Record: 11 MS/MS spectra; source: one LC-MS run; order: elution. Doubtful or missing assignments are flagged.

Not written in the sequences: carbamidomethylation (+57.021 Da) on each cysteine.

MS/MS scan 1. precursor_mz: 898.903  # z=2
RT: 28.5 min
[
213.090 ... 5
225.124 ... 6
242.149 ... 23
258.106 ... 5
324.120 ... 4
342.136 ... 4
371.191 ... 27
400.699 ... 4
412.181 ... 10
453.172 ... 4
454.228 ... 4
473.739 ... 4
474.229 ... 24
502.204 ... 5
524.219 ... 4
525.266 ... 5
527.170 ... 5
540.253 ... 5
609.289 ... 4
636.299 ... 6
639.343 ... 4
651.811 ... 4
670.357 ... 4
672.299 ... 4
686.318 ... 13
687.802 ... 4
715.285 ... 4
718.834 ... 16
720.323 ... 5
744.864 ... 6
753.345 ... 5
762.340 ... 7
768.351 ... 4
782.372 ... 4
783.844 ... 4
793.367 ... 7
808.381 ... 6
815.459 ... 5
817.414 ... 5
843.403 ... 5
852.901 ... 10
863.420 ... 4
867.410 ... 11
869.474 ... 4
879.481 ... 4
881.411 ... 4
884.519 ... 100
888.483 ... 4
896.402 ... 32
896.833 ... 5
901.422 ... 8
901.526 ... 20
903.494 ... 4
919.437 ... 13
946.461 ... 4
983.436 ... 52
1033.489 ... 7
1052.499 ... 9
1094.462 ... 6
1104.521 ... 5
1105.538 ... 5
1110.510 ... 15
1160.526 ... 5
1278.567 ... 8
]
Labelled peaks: y8 at 983.436, y12^2+ at 718.834, b6 at 686.318, y8-64 at 919.437, b11-17 at 1278.567, y13^2+ at 762.340, y9-17 at 1094.462, y13-18^2+ at 753.345, y4 at 502.204
Proposed peptide: WSSPEVQPQQQQM(ox)AH, tentative

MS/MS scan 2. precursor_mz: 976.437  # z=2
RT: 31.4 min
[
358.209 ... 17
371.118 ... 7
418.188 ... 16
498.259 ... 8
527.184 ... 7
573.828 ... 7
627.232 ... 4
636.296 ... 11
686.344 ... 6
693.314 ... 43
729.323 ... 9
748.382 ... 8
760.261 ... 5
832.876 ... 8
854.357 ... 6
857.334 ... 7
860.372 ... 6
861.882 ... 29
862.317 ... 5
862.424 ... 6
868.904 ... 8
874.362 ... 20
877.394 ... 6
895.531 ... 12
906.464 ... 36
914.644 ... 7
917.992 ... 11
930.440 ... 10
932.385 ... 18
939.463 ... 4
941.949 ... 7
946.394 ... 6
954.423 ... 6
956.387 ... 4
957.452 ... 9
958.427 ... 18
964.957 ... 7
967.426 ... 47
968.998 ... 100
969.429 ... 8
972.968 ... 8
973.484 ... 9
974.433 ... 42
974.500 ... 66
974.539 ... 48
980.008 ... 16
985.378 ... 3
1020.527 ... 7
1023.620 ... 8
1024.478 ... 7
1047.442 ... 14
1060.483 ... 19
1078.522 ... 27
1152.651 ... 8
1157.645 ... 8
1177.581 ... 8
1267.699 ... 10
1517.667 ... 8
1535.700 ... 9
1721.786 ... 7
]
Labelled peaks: precursor-18^2+ at 967.426, y8 at 693.314, y12 at 1078.522, b8 at 874.362, y12-18 at 1060.483, y4-17 at 418.188, y7 at 636.296, y16 at 1535.700, y13 at 1177.581, b16 at 1517.667, y17^2+ at 832.876, y18 at 1721.786, b8-17 at 857.334
Proposed peptide: MVGENN(deam)EVTANVGGGSSSNK, tentative or MVGEN(deam)NEVTANVGGGSSSNK, tentative

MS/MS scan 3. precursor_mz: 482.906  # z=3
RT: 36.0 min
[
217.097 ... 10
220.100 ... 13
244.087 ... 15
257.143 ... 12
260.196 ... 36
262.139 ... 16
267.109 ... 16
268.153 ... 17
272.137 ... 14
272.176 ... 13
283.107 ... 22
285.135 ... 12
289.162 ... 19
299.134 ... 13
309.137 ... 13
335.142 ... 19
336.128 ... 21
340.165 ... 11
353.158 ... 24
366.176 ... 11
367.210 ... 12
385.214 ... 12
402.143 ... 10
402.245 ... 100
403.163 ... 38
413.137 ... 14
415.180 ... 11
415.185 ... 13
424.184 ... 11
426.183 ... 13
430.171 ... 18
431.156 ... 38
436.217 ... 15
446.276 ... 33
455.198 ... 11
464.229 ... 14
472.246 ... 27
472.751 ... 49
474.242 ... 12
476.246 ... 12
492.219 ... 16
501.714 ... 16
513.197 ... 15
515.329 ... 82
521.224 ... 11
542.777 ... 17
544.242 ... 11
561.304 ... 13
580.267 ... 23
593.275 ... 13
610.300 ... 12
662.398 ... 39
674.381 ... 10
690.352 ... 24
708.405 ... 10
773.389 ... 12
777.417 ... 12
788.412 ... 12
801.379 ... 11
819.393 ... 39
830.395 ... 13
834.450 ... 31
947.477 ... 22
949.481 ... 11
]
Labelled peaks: y6 at 819.393, y2 at 260.196, y3 at 446.276, y5 at 690.352, y7 at 947.477, y8^2+ at 542.777, b8-18^2+ at 492.219, y4 at 561.304, b5-18 at 610.300, y7^2+ at 474.242, y6-18 at 801.379
Proposed peptide: FNTHKEEDWLK, confident
Modified residues: none
Calculated mass: 1445.6939 Da

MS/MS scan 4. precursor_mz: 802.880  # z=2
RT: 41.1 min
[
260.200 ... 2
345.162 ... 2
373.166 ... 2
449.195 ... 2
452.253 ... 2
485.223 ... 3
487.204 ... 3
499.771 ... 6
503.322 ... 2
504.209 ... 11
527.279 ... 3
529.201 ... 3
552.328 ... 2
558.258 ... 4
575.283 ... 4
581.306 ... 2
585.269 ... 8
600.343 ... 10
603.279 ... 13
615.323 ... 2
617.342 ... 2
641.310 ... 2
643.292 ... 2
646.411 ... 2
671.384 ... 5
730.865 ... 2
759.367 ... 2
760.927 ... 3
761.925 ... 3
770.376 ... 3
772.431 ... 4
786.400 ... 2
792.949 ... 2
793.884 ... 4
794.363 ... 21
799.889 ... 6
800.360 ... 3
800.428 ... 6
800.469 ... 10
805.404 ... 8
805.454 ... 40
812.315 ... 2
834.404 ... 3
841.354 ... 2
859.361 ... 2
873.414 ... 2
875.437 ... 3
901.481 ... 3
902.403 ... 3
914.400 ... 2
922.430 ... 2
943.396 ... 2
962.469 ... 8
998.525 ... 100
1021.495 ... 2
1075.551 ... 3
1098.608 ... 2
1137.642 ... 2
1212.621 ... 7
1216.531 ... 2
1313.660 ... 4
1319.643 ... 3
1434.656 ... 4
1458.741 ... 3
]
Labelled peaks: precursor-17^2+ at 794.363, y8 at 962.469, y12 at 1434.656, precursor-18^2+ at 793.884, y9 at 1075.551, y7 at 875.437, y11 at 1319.643, y5 at 617.342, b7 at 859.361, b10 at 1216.531, y2 at 260.200, b5 at 643.292, b7-18 at 841.354
Proposed peptide: (ac)-KDEDLSEEDLELK, tentative or K(ac)DEDLSEEDLELK, doubtful

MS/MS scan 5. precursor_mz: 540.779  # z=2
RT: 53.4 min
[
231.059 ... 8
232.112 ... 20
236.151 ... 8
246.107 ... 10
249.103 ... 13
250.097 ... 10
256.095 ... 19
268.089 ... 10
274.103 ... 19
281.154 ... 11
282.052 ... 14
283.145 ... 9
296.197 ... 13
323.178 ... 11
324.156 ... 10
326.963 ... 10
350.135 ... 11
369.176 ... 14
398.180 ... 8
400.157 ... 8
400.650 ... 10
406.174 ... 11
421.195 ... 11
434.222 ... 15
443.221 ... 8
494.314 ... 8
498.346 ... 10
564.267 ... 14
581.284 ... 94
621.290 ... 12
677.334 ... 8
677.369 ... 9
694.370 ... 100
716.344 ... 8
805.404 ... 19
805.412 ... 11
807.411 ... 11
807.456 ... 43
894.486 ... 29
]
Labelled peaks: y5 at 694.370, y4 at 581.284, y6 at 807.456, y7 at 894.486, b3 at 274.103, b3-18 at 256.095, y3 at 434.222, b4-18 at 369.176, a3 at 246.107
Proposed peptide: DASLLFCVR, confident
Modified residues: only the fixed ones
Calculated mass: 1079.5434 Da

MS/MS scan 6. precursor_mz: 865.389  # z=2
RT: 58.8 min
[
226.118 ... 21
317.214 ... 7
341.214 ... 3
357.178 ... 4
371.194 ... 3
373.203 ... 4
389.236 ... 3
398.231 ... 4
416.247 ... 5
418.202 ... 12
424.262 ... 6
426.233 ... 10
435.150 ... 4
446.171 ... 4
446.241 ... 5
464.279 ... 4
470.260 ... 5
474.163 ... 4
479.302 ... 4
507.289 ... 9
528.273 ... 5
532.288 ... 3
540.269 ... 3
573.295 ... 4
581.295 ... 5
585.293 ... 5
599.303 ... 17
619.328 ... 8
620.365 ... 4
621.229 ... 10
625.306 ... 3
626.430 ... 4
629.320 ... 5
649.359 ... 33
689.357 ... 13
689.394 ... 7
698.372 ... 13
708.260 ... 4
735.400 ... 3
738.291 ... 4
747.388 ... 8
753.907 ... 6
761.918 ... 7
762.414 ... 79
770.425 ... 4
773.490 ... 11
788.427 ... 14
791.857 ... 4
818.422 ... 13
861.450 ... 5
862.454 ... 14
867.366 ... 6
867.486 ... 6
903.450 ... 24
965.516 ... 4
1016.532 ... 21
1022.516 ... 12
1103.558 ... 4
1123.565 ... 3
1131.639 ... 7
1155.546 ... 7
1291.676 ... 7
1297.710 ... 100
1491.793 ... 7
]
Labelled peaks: y8 at 818.422, y10 at 1022.516, b5 at 621.229, y5 at 619.328, y7 at 747.388, b4 at 435.150, b6 at 708.260, y15^2+ at 791.857, y3 at 389.236
Proposed peptide: FN(deam)GDWSGFAGATELEK, fairly confident
Modified residues: deamidation on N2
Calculated mass: 1728.7631 Da

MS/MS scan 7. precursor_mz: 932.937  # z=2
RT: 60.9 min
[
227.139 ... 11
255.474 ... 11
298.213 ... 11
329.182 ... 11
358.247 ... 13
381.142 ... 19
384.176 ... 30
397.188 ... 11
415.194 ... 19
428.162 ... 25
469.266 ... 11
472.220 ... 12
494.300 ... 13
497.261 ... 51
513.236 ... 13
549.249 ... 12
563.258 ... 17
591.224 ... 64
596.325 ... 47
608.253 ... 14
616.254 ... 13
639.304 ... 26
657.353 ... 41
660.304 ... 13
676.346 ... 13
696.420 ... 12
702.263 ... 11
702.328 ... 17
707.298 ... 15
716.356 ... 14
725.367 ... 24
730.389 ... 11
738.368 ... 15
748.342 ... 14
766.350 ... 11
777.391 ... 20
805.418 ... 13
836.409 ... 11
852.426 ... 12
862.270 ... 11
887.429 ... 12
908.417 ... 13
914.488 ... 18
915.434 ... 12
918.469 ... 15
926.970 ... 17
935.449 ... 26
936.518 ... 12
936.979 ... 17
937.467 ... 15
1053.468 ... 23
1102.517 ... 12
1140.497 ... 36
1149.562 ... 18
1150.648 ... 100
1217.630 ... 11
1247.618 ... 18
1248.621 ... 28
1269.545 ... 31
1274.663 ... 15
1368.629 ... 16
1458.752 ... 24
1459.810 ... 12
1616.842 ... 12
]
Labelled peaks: b4 at 497.261, b5 at 596.325, y10 at 1140.497, y11 at 1269.545, b3 at 384.176, y5 at 639.304, b6 at 725.367, y9 at 1053.468, y12 at 1368.629, y6 at 738.368, a4 at 469.266, a2 at 227.139
Proposed peptide: (+26)-IDELVESGEEVSEFEK, tentative

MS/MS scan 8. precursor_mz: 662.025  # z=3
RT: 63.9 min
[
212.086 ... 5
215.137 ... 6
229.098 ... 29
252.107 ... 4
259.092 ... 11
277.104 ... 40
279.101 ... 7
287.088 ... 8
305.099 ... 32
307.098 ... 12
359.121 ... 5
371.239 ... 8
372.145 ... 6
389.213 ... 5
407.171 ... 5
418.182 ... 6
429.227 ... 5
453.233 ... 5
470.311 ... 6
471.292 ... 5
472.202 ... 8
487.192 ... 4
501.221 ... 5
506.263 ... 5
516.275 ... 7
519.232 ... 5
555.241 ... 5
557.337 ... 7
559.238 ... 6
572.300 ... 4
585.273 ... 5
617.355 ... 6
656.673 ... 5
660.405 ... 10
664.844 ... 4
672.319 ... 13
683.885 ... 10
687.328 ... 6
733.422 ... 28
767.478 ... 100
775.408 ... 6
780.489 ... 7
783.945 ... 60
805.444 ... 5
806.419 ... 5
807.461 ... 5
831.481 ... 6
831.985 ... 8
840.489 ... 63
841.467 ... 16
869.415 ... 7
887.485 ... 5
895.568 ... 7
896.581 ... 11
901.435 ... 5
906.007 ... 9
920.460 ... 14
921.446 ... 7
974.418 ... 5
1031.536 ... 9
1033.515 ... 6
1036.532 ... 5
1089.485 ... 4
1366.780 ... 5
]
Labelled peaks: y7 at 767.478, y15^2+ at 840.489, y14^2+ at 783.945, a2 at 277.104, b2 at 305.099, y13^2+ at 733.422, y12^2+ at 683.885, y16^2+ at 906.007, y3 at 371.239, y15-17^2+ at 831.985, b2-18 at 287.088, DENL internal at 472.202, y5 at 557.337, y8 at 895.568, y15-18^2+ at 831.481, y4 at 470.311, b3 at 418.182, LT internal at 215.137, b4-18 at 501.221, b4 at 519.232, DEN internal at 359.121, y12 at 1366.780, b9 at 1089.485
Proposed peptide: (+26)-M(ox)MLTVDENLKPLSVPVR, leaning or (+26)-MM(ox)LTVDENLKPLSVPVR, doubtful

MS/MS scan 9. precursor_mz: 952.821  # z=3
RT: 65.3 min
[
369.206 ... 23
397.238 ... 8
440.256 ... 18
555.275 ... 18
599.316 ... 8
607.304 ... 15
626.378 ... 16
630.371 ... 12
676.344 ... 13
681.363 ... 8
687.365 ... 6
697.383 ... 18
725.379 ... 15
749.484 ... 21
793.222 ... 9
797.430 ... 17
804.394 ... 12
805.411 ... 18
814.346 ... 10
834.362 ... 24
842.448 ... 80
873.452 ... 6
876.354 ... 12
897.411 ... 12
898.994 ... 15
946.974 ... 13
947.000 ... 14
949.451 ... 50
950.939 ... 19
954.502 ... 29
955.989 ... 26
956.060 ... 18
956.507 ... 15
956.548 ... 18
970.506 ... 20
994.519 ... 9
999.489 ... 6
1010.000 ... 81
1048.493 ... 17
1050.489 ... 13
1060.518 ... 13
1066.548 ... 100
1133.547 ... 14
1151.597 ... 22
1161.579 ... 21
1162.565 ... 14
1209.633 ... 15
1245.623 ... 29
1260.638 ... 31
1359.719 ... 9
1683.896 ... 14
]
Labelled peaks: y20^2+ at 1066.548, y19^2+ at 1010.000, y11 at 1260.638, b3 at 369.206, y22^2+ at 1151.597, b4 at 440.256, b5 at 555.275, b7 at 725.379, b23-17^2+ at 1162.565, y7-17 at 873.452, y6-17 at 687.365
Proposed peptide: (ac)-LNVADGIIPEPLGGAHADPSWTSQQIK, tentative

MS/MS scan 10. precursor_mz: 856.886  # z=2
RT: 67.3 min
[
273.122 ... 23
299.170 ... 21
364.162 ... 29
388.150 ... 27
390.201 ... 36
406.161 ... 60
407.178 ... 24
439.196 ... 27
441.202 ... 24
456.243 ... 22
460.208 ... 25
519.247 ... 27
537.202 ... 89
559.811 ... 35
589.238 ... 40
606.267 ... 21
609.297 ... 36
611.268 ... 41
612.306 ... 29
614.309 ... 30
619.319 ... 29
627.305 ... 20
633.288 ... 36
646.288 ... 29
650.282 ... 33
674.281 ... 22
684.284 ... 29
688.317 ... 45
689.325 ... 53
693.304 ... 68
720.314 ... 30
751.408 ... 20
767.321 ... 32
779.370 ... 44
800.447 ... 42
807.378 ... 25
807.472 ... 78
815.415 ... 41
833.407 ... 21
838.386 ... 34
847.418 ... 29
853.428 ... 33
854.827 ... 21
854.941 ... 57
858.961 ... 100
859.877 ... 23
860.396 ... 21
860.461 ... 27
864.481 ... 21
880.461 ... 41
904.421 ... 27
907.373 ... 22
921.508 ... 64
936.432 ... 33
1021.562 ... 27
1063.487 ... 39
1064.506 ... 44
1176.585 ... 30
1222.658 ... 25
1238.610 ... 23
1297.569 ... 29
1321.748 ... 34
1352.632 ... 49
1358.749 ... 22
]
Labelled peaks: b4 at 537.202, y6 at 693.304, b3 at 406.161, y5-17 at 589.238, y9 at 1063.487, y3 at 390.201, b5 at 650.282, y10 at 1176.585, b3-18 at 388.150, y4-17 at 460.208, b2-18 at 273.122, b7 at 907.373, y5 at 606.267
Proposed peptide: (ac)-TFDMIQEISESENK, fairly confident
Modified residues: acetylation on the N-terminus
Calculated mass: 1711.7611 Da

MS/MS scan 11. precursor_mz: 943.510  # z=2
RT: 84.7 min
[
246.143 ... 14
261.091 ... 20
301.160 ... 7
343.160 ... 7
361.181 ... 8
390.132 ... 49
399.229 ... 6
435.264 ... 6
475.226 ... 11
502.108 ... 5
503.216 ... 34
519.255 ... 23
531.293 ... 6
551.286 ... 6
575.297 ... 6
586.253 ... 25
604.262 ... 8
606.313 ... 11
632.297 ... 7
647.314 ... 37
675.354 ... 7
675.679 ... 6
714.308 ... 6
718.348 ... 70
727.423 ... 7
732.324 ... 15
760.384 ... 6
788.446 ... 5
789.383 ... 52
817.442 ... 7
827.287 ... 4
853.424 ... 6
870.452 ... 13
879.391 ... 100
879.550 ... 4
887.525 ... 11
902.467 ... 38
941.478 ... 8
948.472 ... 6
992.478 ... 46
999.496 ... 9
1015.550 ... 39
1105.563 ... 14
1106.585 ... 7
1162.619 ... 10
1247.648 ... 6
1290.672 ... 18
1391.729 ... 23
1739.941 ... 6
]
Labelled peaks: y2 at 246.143, y8 at 870.452, b8 at 887.525, y9 at 999.496, b16 at 1739.941, b4 at 399.229, y8-17 at 853.424, b7 at 788.446
Proposed peptide: GLEVLYLVEPIDEVAVQ, leaning

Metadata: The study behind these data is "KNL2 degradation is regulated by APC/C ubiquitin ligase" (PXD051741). The analysed material came from Arabidopsis thaliana. Conditions of this sample: extract: IgG bead affinity purification, in-gel tryptic digest. For digestion, trypsin was used. Spectra from maXis.